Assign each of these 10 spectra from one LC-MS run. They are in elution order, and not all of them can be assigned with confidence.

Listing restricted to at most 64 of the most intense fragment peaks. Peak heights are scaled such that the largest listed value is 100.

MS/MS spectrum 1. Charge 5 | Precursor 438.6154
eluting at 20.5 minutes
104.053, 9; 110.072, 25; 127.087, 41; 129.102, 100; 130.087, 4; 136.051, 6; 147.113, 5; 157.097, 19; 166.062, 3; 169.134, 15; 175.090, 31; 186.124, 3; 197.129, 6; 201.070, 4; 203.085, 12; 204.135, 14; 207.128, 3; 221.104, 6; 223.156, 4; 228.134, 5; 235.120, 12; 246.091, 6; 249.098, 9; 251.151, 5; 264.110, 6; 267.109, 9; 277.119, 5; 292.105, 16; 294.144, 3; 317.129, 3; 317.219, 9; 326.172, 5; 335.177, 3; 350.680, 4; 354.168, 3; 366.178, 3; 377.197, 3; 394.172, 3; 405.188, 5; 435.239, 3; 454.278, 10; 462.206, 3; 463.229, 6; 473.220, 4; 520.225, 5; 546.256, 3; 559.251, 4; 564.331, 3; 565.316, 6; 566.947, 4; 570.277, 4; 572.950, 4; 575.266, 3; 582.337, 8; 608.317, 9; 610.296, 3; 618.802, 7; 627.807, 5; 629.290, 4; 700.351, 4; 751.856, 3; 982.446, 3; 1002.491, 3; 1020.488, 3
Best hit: GVAMNPVEHPHGGGNH[+15.9949]QHIGK
P(correct): 0.60
Next best: GVAMNPVEHP[+15.9949]HGGGNHQHIGK - 0.05
The site of the modification is ambiguous.
Observed mass: 2188.041 Da
Assigned peaks for the leading candidate:
104.053, 9 Imm-M; 110.072, 25 Imm-H; 127.087, 41 ?; 129.102, 100 a2; 130.087, 4 y1-NH3; 136.051, 6 ?; 147.113, 5 y1; 157.097, 19 b2; 166.062, 3 ?; 169.134, 15 int(PV-CO); 175.090, 31 int(AM-CO); 186.124, 3 y2-H2O; 197.129, 6 int(PV); 201.070, 4 ?; 203.085, 12 int(AM); 204.135, 14 y2; 207.128, 3 ?; 221.104, 6 ?; 223.156, 4 int(HI-CO); 228.134, 5 b3; 235.120, 12 int(HP); 246.091, 6 int(MN); 249.098, 9 int(EH-H2O); 251.151, 5 int(HI); 264.110, 6 ?; 267.109, 9 int(EH); 277.119, 5 ?; 292.105, 16 ?; 294.144, 3 ?; 317.129, 3 int(AMN); 317.219, 9 y3; 326.172, 5 int(PVE); 335.177, 3 ?; 350.680, 4 ?; 354.168, 3 ?; 366.178, 3 int(VEH); 377.197, 3 ?; 394.172, 3 ?; 405.188, 5 ?; 435.239, 3 ?; 454.278, 10 y4; 462.206, 3 ?; 463.229, 6 int(PVEH); 473.220, 4 b5; 520.225, 5 int(PHGGGN); 546.256, 3 ?; 559.251, 4 ?; 564.331, 3 ?; 565.316, 6 y5-NH3; 566.947, 4 ?; 570.277, 4 b6; 572.950, 4 y16³⁺; 575.266, 3 ?; 582.337, 8 y5; 608.317, 9 ?; 610.296, 3 ?; 618.802, 7 ?; 627.807, 5 y12²⁺; 629.290, 4 ?; 700.351, 4 ?; 751.856, 3 y14-H2O²⁺; 982.446, 3 ?; 1002.491, 3 ?; 1020.488, 3 ?

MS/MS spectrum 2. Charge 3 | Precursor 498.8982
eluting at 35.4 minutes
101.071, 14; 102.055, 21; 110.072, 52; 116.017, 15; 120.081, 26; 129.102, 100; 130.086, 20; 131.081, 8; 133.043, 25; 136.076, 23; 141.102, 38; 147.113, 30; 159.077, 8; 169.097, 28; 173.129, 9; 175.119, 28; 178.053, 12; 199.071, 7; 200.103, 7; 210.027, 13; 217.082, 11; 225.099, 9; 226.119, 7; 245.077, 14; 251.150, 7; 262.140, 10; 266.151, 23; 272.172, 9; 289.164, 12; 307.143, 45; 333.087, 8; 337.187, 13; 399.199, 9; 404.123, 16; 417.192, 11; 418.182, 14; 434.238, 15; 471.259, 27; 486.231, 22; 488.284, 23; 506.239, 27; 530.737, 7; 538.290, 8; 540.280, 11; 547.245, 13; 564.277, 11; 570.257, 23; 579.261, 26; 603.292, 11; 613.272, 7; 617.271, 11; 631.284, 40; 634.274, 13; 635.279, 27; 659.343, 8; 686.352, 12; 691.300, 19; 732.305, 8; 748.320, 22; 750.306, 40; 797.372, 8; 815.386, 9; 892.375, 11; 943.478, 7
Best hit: KVAGDC[+57.0215]LDEAQC[+57.0215]K picked at isotope +1
P(correct): 0.99
Next best: n/a
Elemental formula: C59H100N18O23S2; Theoretical neutral mass: 1492.6650 Da; Share of listed intensity explained: 46%; Observed mass: 1493.673 Da (M+1 peak)
Assigned peaks:
101.071, 14 Imm-Q; 102.055, 21 Imm-E; 110.072, 52 ?; 116.017, 15 ?; 120.081, 26 ?; 129.102, 100 y1-H2O; 130.086, 20 y1-NH3; 131.081, 8 ?; 133.043, 25 Imm-C(cam); 136.076, 23 ?; 141.102, 38 b3-H2O²⁺; 147.113, 30 y1; 159.077, 8 ?; 169.097, 28 ?; 173.129, 9 ?; 175.119, 28 ?; 178.053, 12 ?; 199.071, 7 ?; 200.103, 7 ?; 210.027, 13 ?; 217.082, 11 ?; 225.099, 9 ?; 226.119, 7 ?; 245.077, 14 ?; 251.150, 7 ?; 262.140, 10 ?; 266.151, 23 ?; 272.172, 9 ?; 289.164, 12 ?; 307.143, 45 y2; 333.087, 8 int(GDC[+57.0215]); 337.187, 13 ?; 399.199, 9 ?; 404.123, 16 int(AGDC[+57.0215]); 417.192, 11 y3-H2O; 418.182, 14 y3-NH3; 434.238, 15 ?; 471.259, 27 b5; 486.231, 22 ?; 488.284, 23 ?; 506.239, 27 y4; 530.737, 7 ?; 538.290, 8 ?; 540.280, 11 ?; 547.245, 13 ?; 564.277, 11 ?; 570.257, 23 ?; 579.261, 26 ?; 603.292, 11 a6; 613.272, 7 b6-H2O; 617.271, 11 y5-H2O; 631.284, 40 b6; 634.274, 13 ?; 635.279, 27 y5; 659.343, 8 ?; 686.352, 12 ?; 691.300, 19 ?; 732.305, 8 y6-H2O; 748.320, 22 ?; 750.306, 40 y6; 797.372, 8 ?; 815.386, 9 ?; 892.375, 11 ?; 943.478, 7 ?

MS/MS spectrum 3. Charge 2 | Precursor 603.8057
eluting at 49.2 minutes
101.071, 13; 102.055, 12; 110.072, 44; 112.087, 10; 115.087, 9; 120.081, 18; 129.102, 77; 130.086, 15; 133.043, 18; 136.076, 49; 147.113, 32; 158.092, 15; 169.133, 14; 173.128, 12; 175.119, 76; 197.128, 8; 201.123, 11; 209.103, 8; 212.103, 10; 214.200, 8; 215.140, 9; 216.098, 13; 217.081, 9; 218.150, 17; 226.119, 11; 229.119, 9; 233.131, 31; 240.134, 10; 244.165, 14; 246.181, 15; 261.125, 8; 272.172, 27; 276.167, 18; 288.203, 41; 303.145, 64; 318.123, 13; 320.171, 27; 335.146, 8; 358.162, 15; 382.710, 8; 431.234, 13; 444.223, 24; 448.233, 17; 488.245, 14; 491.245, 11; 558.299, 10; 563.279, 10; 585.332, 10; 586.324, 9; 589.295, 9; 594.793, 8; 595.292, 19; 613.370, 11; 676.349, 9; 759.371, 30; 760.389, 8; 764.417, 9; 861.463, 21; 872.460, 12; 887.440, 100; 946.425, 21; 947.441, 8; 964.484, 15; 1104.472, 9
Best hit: YRPNVELC[+57.0215]R
P(correct): 0.98
Next best: n/a
Elemental formula: C51H83N17O15S; Theoretical neutral mass: 1205.5975 Da; Share of listed intensity explained: 41%; Observed mass: 1205.597 Da
Assigned peaks:
101.071, 13 ?; 102.055, 12 Imm-E; 110.072, 44 ?; 112.087, 10 Imm-R-NH3; 115.087, 9 ?; 120.081, 18 ?; 129.102, 77 ?; 130.086, 15 ?; 133.043, 18 Imm-C(cam); 136.076, 49 Imm-Y; 147.113, 32 ?; 158.092, 15 y1-NH3; 169.133, 14 ?; 173.128, 12 ?; 175.119, 76 y1; 197.128, 8 ?; 201.123, 11 ?; 209.103, 8 ?; 212.103, 10 ?; 214.200, 8 ?; 215.140, 9 ?; 216.098, 13 ?; 217.081, 9 ?; 218.150, 17 ?; 226.119, 11 ?; 229.119, 9 ?; 233.131, 31 ?; 240.134, 10 ?; 244.165, 14 ?; 246.181, 15 ?; 261.125, 8 ?; 272.172, 27 ?; 276.167, 18 ?; 288.203, 41 ?; 303.145, 64 b2-NH3; 318.123, 13 y2-NH3; 320.171, 27 b2; 335.146, 8 y2; 358.162, 15 ?; 382.710, 8 ?; 431.234, 13 ?; 444.223, 24 y7²⁺; 448.233, 17 y3; 488.245, 14 ?; 491.245, 11 ?; 558.299, 10 ?; 563.279, 10 ?; 585.332, 10 ?; 586.324, 9 ?; 589.295, 9 ?; 594.793, 8 ?; 595.292, 19 p-NH3²⁺; 613.370, 11 ?; 676.349, 9 y5; 759.371, 30 b6; 760.389, 8 ?; 764.417, 9 ?; 861.463, 21 ?; 872.460, 12 b7; 887.440, 100 y7; 946.425, 21 ?; 947.441, 8 ?; 964.484, 15 ?; 1104.472, 9 ?

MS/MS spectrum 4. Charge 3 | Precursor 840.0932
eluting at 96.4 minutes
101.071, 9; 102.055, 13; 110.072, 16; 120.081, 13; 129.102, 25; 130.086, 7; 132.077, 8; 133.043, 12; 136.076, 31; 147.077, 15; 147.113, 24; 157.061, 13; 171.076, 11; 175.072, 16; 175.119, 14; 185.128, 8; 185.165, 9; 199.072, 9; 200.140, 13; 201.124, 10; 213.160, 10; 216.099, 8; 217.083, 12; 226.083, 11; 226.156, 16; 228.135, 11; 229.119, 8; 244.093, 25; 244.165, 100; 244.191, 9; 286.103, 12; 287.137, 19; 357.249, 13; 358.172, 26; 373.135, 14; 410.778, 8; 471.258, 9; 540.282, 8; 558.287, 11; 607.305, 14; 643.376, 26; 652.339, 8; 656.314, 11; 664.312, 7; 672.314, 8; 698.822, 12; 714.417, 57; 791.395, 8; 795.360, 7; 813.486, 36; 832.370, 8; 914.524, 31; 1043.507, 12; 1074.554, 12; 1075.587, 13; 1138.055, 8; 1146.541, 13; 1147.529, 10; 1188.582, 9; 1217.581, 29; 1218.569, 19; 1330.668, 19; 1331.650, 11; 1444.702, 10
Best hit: unassigned
Observed mass: 2517.258 Da

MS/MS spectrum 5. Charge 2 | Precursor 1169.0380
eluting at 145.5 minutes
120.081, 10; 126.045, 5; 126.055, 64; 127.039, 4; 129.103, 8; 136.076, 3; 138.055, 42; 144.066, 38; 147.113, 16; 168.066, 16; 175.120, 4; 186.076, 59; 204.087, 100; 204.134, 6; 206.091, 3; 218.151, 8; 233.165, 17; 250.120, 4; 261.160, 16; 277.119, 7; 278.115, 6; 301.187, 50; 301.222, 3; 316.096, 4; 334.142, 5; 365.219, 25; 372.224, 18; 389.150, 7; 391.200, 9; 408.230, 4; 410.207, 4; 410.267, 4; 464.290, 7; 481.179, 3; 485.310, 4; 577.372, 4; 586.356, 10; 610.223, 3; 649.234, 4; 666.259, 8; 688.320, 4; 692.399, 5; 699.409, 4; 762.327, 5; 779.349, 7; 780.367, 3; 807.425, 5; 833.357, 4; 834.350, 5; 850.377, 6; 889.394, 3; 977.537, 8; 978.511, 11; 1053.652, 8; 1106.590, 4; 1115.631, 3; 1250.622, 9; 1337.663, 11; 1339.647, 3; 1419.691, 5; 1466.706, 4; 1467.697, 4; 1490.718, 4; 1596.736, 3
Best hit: FIFEGM[+15.9949]EESGSEGLDDLVFAK picked at isotope +1
P(correct): 0.99
Next best: n/a
Elemental formula: C104H154N22O37S; Theoretical neutral mass: 2335.0566 Da; Share of listed intensity explained: 23%; Observed mass: 2336.061 Da (M+1 peak)
Assigned peaks:
120.081, 10 Imm-F; 126.045, 5 ?; 126.055, 64 ?; 127.039, 4 ?; 129.103, 8 y1-H2O; 136.076, 3 ?; 138.055, 42 ?; 144.066, 38 ?; 147.113, 16 y1; 168.066, 16 ?; 175.120, 4 ?; 186.076, 59 ?; 204.087, 100 ?; 204.134, 6 ?; 206.091, 3 ?; 218.151, 8 y2; 233.165, 17 a2; 250.120, 4 ?; 261.160, 16 b2; 277.119, 7 ?; 278.115, 6 ?; 301.187, 50 ?; 301.222, 3 ?; 316.096, 4 ?; 334.142, 5 int(FEG); 365.219, 25 y3; 372.224, 18 ?; 389.150, 7 ?; 391.200, 9 ?; 408.230, 4 b3; 410.207, 4 ?; 410.267, 4 ?; 464.290, 7 y4; 481.179, 3 int(FEGM[+15.9949]); 485.310, 4 ?; 577.372, 4 y5; 586.356, 10 ?; 610.223, 3 ?; 649.234, 4 ?; 666.259, 8 ?; 688.320, 4 ?; 692.399, 5 y6; 699.409, 4 ?; 762.327, 5 ?; 779.349, 7 ?; 780.367, 3 ?; 807.425, 5 y7; 833.357, 4 ?; 834.350, 5 ?; 850.377, 6 ?; 889.394, 3 ?; 977.537, 8 y9; 978.511, 11 ?; 1053.652, 8 ?; 1106.590, 4 y10; 1115.631, 3 ?; 1250.622, 9 y12; 1337.663, 11 y13; 1339.647, 3 ?; 1419.691, 5 ?; 1466.706, 4 y14; 1467.697, 4 y14 13C; 1490.718, 4 ?; 1596.736, 3 ?

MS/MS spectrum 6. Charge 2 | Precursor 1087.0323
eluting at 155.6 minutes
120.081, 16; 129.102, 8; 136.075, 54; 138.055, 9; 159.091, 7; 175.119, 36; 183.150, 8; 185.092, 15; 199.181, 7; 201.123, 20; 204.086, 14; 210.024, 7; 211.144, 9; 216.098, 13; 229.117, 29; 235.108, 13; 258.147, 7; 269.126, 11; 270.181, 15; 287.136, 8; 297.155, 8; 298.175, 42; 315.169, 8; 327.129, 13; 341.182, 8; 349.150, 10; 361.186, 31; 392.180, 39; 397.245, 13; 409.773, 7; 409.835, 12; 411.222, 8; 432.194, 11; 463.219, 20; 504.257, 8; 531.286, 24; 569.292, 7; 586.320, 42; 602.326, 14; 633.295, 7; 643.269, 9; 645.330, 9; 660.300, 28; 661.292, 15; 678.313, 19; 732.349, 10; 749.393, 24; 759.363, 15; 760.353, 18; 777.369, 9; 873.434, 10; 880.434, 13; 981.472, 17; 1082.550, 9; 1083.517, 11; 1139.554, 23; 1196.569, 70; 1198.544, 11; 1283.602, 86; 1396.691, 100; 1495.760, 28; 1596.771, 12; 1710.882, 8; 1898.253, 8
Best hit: DLYANTVLSGGTTMFAGIADR
P(correct): 0.75
Next best: n/a
Observed mass: 2172.050 Da
Assigned peaks:
120.081, 16 Imm-F; 129.102, 8 ?; 136.075, 54 Imm-Y; 138.055, 9 ?; 159.091, 7 ?; 175.119, 36 y1; 183.150, 8 ?; 185.092, 15 ?; 199.181, 7 ?; 201.123, 20 a2; 204.086, 14 ?; 210.024, 7 ?; 211.144, 9 ?; 216.098, 13 int(NT); 229.117, 29 b2; 235.108, 13 int(YA); 258.147, 7 int(LSG); 269.126, 11 int(ANT-H2O); 270.181, 15 ?; 287.136, 8 int(ANT); 297.155, 8 ?; 298.175, 42 ?; 315.169, 8 ?; 327.129, 13 ?; 341.182, 8 ?; 349.150, 10 int(YAN); 361.186, 31 y3; 392.180, 39 b3; 397.245, 13 ?; 409.773, 7 ?; 409.835, 12 ?; 411.222, 8 ?; 432.194, 11 ?; 463.219, 20 b4; 504.257, 8 ?; 531.286, 24 y5; 569.292, 7 ?; 586.320, 42 ?; 602.326, 14 y6; 633.295, 7 y13-H2O²⁺; 643.269, 9 ?; 645.330, 9 ?; 660.300, 28 b6-H2O; 661.292, 15 b6-NH3; 678.313, 19 b6; 732.349, 10 ?; 749.393, 24 y7; 759.363, 15 b7-H2O; 760.353, 18 b7-NH3; 777.369, 9 b7; 873.434, 10 b8-NH3; 880.434, 13 y8; 981.472, 17 y9; 1082.550, 9 ?; 1083.517, 11 ?; 1139.554, 23 y11; 1196.569, 70 y12; 1198.544, 11 ?; 1283.602, 86 y13; 1396.691, 100 y14; 1495.760, 28 y15; 1596.771, 12 ?; 1710.882, 8 ?; 1898.253, 8 ?

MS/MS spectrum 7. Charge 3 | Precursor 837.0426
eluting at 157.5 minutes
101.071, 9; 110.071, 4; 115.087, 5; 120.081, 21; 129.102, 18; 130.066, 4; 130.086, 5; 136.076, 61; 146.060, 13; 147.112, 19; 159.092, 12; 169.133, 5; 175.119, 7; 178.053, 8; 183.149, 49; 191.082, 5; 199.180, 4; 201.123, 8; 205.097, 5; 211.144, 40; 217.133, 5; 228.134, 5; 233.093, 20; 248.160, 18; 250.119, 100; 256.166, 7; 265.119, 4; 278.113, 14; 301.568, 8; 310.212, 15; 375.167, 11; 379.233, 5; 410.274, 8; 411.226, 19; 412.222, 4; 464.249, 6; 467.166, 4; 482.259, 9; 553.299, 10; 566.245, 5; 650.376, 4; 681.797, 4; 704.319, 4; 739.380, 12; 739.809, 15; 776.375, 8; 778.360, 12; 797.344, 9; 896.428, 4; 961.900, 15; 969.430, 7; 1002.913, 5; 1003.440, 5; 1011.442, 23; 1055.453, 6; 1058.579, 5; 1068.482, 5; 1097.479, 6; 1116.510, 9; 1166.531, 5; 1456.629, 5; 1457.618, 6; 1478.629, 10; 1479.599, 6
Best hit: NYPIVSIEDPFDQDDWAAYTK and a sodium ion in place of a proton (+21.982 Da), position not fixed by the fragments
P(correct): 0.90
Next best: n/a
Observed mass: 2508.106 Da
Assigned peaks:
101.071, 9 Imm-Q; 110.071, 4 ?; 115.087, 5 ?; 120.081, 21 Imm-F; 129.102, 18 y1-H2O; 130.066, 4 ?; 130.086, 5 y1-NH3; 136.076, 61 Imm-Y; 146.060, 13 ?; 147.112, 19 y1; 159.092, 12 Imm-W; 169.133, 5 ?; 175.119, 7 ?; 178.053, 8 ?; 183.149, 49 int(PI-CO); 191.082, 5 ?; 199.180, 4 ?; 201.123, 8 int(SI); 205.097, 5 ?; 211.144, 40 int(PI); 217.133, 5 ?; 228.134, 5 ?; 233.093, 20 ?; 248.160, 18 y2; 250.119, 100 a2; 256.166, 7 ?; 265.119, 4 int(YT); 278.113, 14 b2; 301.568, 8 ?; 310.212, 15 int(PIV); 375.167, 11 b3; 379.233, 5 ?; 410.274, 8 ?; 411.226, 19 y3; 412.222, 4 ?; 464.249, 6 y4-H2O; 467.166, 4 ?; 482.259, 9 y4; 553.299, 10 y5; 566.245, 5 ?; 650.376, 4 ?; 681.797, 4 ?; 704.319, 4 ?; 739.380, 12 y6; 739.809, 15 y12²⁺; 776.375, 8 ?; 778.360, 12 ?; 797.344, 9 ?; 896.428, 4 ?; 961.900, 15 y16²⁺; 969.430, 7 y8; 1002.913, 5 y17-NH3²⁺; 1003.440, 5 ?; 1011.442, 23 y17²⁺; 1055.453, 6 ?; 1058.579, 5 ?; 1068.482, 5 ?; 1097.479, 6 y9; 1116.510, 9 y19²⁺; 1166.531, 5 ?; 1456.629, 5 ?; 1457.618, 6 ?; 1478.629, 10 y12; 1479.599, 6 ?

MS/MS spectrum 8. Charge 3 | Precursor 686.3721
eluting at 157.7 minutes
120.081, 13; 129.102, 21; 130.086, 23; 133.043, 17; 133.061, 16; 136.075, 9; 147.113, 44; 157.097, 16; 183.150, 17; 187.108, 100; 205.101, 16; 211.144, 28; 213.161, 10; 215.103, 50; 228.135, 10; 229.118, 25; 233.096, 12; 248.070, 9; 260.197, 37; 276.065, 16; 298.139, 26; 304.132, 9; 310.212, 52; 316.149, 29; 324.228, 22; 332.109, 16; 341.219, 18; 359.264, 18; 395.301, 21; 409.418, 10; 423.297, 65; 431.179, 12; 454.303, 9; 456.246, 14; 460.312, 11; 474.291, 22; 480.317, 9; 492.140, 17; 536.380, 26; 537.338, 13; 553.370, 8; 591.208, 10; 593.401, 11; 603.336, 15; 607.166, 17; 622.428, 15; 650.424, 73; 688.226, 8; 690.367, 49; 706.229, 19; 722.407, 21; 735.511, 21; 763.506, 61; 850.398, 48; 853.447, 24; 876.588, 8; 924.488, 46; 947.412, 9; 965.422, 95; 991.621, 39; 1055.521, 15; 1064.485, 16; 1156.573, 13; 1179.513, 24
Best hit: LPIVIGGLLDVDC[+57.0215]SEDVIK picked at isotope +2
P(correct): 0.99
Next best: n/a
Elemental formula: C91H155N21O30S; Theoretical neutral mass: 2054.0969 Da; Share of listed intensity explained: 76%; Observed mass: 2056.094 Da (M+2 peak)
Assigned peaks:
120.081, 13 ?; 129.102, 21 y1-H2O; 130.086, 23 y1-NH3; 133.043, 17 Imm-C(cam); 133.061, 16 ?; 136.075, 9 ?; 147.113, 44 y1; 157.097, 16 ?; 183.150, 17 a2; 187.108, 100 int(DV-CO); 205.101, 16 ?; 211.144, 28 b2; 213.161, 10 int(IV); 215.103, 50 int(DV); 228.135, 10 int(IGG); 229.118, 25 int(LD); 233.096, 12 ?; 248.070, 9 int(C[+57.0215]S); 260.197, 37 y2; 276.065, 16 int(DC[+57.0215]); 298.139, 26 ?; 304.132, 9 ?; 310.212, 52 int(PIV); 316.149, 29 ?; 324.228, 22 b3; 332.109, 16 int(SED); 341.219, 18 int(IGGL); 359.264, 18 y3; 395.301, 21 a4; 409.418, 10 ?; 423.297, 65 b4; 431.179, 12 int(SEDV); 454.303, 9 ?; 456.246, 14 ?; 460.312, 11 ?; 474.291, 22 y4; 480.317, 9 int(PIVIG); 492.140, 17 int(DC[+57.0215]SE); 536.380, 26 b5; 537.338, 13 int(PIVIGG); 553.370, 8 ?; 591.208, 10 ?; 593.401, 11 b6; 603.336, 15 y5; 607.166, 17 ?; 622.428, 15 a7; 650.424, 73 b7; 688.226, 8 ?; 690.367, 49 y6; 706.229, 19 ?; 722.407, 21 ?; 735.511, 21 a8; 763.506, 61 b8; 850.398, 48 y7; 853.447, 24 ?; 876.588, 8 b9; 924.488, 46 ?; 947.412, 9 y8-H2O; 965.422, 95 y8; 991.621, 39 b10; 1055.521, 15 ?; 1064.485, 16 y9; 1156.573, 13 ?; 1179.513, 24 y10

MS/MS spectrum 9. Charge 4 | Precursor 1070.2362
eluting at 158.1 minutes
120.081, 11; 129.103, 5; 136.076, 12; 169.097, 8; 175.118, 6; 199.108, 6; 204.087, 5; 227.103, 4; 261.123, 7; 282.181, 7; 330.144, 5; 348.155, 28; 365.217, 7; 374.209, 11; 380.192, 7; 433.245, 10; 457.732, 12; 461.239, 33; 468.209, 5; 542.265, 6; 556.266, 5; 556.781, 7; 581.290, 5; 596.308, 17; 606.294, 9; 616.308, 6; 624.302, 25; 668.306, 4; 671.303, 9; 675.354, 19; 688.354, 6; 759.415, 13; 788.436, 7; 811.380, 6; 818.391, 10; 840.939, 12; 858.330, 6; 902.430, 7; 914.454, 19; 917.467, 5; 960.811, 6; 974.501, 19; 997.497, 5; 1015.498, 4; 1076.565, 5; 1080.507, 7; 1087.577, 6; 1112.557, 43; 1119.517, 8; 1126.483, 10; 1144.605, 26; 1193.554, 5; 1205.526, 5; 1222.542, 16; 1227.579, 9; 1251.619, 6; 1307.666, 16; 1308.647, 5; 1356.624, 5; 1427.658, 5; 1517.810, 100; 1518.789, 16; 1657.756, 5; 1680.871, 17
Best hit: YSQDNYSPPAVPAIMEEFPSGPEITEAEDPTPEEEAALR picked at isotope +1
P(correct): 0.85
Next best: n/a
Elemental formula: C187H278N44O69S; Theoretical neutral mass: 4275.9318 Da; Share of listed intensity explained: 34%; Observed mass: 4276.916 Da (M+1 peak)
Assigned peaks:
120.081, 11 Imm-F; 129.103, 5 ?; 136.076, 12 Imm-Y; 169.097, 8 ?; 175.118, 6 y1; 199.108, 6 ?; 204.087, 5 ?; 227.103, 4 ?; 261.123, 7 ?; 282.181, 7 int(PAI); 330.144, 5 int(YSP-H2O); 348.155, 28 int(YSP); 365.217, 7 int(PPAV); 374.209, 11 ?; 380.192, 7 ?; 433.245, 10 ?; 457.732, 12 y8²⁺; 461.239, 33 ?; 468.209, 5 int(PSGPE); 542.265, 6 int(PAIME); 556.266, 5 ?; 556.781, 7 y10²⁺; 581.290, 5 int(PSGPEI); 596.308, 17 ?; 606.294, 9 ?; 616.308, 6 ?; 624.302, 25 ?; 668.306, 4 ?; 671.303, 9 int(PAIMEE); 675.354, 19 ?; 688.354, 6 y6; 759.415, 13 ?; 788.436, 7 ?; 811.380, 6 ?; 818.391, 10 ?; 840.939, 12 ?; 858.330, 6 b7; 902.430, 7 ?; 914.454, 19 y8; 917.467, 5 ?; 960.811, 6 ?; 974.501, 19 ?; 997.497, 5 y9-H2O; 1015.498, 4 y9; 1076.565, 5 ?; 1080.507, 7 ?; 1087.577, 6 ?; 1112.557, 43 y10; 1119.517, 8 y21²⁺; 1126.483, 10 ?; 1144.605, 26 ?; 1193.554, 5 ?; 1205.526, 5 ?; 1222.542, 16 b11; 1227.579, 9 y11; 1251.619, 6 ?; 1307.666, 16 ?; 1308.647, 5 ?; 1356.624, 5 y12; 1427.658, 5 y13; 1517.810, 100 ?; 1518.789, 16 ?; 1657.756, 5 y15; 1680.871, 17 ?

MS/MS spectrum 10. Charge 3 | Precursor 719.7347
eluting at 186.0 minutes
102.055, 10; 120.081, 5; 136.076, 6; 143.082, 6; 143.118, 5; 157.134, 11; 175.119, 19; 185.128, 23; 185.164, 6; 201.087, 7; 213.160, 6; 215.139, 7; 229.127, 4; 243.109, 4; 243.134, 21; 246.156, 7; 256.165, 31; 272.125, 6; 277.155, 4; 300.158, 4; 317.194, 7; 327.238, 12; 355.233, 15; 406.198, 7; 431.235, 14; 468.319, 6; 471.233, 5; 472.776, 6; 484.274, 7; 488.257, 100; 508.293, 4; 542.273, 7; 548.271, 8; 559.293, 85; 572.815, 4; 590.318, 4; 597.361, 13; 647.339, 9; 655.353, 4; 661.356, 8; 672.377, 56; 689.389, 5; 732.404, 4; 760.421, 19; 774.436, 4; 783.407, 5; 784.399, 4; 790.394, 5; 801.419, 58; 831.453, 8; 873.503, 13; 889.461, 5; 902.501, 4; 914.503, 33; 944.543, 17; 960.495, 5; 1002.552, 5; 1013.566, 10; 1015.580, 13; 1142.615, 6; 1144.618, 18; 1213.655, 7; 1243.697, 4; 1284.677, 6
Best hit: LAAVLEYLAAEVLELAGNAAR
P(correct): 0.99
Next best: n/a
Elemental formula: C97H161N25O30; Theoretical neutral mass: 2156.1841 Da; Share of listed intensity explained: 86%; Observed mass: 2156.182 Da
Assigned peaks:
102.055, 10 Imm-E; 120.081, 5 ?; 136.076, 6 Imm-Y; 143.082, 6 int(AA); 143.118, 5 ?; 157.134, 11 a2; 175.119, 19 y1; 185.128, 23 b2; 185.164, 6 int(VL-CO); 201.087, 7 int(AE); 213.160, 6 int(VL); 215.139, 7 int(LE-CO); 229.127, 4 y2-NH3; 243.109, 4 int(AGN); 243.134, 21 int(LE); 246.156, 7 y2; 256.165, 31 b3; 272.125, 6 int(AAE); 277.155, 4 int(YL); 300.158, 4 ?; 317.194, 7 y3; 327.238, 12 a4; 355.233, 15 b4; 406.198, 7 int(LEY); 431.235, 14 y4; 468.319, 6 b5; 471.233, 5 y5-NH3; 472.776, 6 ?; 484.274, 7 ?; 488.257, 100 y5; 508.293, 4 ?; 542.273, 7 ?; 548.271, 8 ?; 559.293, 85 y6; 572.815, 4 ?; 590.318, 4 ?; 597.361, 13 b6; 647.339, 9 ?; 655.353, 4 y7-NH3; 661.356, 8 ?; 672.377, 56 y7; 689.389, 5 ?; 732.404, 4 ?; 760.421, 19 b7; 774.436, 4 ?; 783.407, 5 y8-H2O; 784.399, 4 y8-NH3; 790.394, 5 ?; 801.419, 58 y8; 831.453, 8 ?; 873.503, 13 b8; 889.461, 5 ?; 902.501, 4 ?; 914.503, 33 y9; 944.543, 17 b9; 960.495, 5 ?; 1002.552, 5 ?; 1013.566, 10 y10; 1015.580, 13 b10; 1142.615, 6 y11; 1144.618, 18 b11; 1213.655, 7 y12; 1243.697, 4 b12; 1284.677, 6 y13

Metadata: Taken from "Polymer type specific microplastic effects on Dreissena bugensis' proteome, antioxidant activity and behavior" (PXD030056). Species of origin: Dreissena rostriformis bugensis. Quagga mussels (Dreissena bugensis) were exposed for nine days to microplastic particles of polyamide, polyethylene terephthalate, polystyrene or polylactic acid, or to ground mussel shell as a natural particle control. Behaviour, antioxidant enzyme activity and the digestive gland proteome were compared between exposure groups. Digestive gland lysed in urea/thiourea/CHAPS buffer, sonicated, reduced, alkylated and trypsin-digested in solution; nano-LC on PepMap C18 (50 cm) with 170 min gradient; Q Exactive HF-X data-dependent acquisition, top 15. Conditions of this sample: material: digestive gland. The peptides result from digestion with trypsin. The instrument in this experiment was Q Exactive HF-X.